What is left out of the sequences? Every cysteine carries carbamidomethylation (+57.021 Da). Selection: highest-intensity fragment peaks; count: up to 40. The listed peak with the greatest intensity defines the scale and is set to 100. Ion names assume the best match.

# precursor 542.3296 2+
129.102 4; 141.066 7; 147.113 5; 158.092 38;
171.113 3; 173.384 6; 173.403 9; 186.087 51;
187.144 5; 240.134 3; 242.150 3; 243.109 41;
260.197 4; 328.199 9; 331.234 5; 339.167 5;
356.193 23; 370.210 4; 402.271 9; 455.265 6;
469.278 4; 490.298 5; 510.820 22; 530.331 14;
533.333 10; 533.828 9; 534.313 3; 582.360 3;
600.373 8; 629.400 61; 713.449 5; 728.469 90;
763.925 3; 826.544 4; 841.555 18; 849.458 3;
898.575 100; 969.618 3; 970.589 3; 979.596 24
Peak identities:
147.113 y1 +K
260.197 y2 +L
331.234 y3 +A
402.271 y4 +A
530.331 y5 +Q
629.400 y6 +V
728.469 y7 +V
841.555 y8 +L
898.575 y9 +G
969.618 y10 +A
186.087 b2 +NA
243.109 b3 +G
356.193 b4 +L
455.265 b5 +V
129.102 y1-H2O
339.167 b4-NH3
158.092 a2
328.199 a4
171.113 internal GL
242.150 internal AGL
370.210 internal VQAA
Best candidate: NAGLVVQAALK
Posterior probability: 99%
Modified residues: none | Molecular formula: C48H86N14O14 | Explained intensity: 79% | Bonds covered: 10 of 10 | Protein match: Leucine-specific-binding protein (livK, A0A0D8FQH3) | Organism: Ferrimicrobium acidiphilum | Neutral mass: 1082.645 Da | Residues the ladder does not order: none

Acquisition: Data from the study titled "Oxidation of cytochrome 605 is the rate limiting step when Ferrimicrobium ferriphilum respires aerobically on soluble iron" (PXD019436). The sample derives from Ferrimicrobium acidiphilum DSM 19497. Proteins were digested with trypsin. Tandem mass spectra were obtained on Orbitrap Fusion by means of HCD fragmentation.